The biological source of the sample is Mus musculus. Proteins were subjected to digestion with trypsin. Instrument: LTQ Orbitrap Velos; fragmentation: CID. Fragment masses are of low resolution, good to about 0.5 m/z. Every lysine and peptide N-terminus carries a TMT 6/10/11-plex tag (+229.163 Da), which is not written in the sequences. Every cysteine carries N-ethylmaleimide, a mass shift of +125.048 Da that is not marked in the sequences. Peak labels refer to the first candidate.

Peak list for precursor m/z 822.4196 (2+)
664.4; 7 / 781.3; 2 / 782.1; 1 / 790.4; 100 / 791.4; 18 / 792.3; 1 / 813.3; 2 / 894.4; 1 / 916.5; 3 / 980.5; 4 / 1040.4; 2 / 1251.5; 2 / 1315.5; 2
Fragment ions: 664.4 (y6), 980.5 (b7)
Plausible peptides: {"VM(ox)QSSSDAAYLAR": "90%"}
Modified residues: oxidation on M2; Molecular formula: C66[13C]4H115N18[15N]O24S; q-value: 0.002; Organism: Mus musculus; Order not shown by the fragments: V1-D7, A8-R13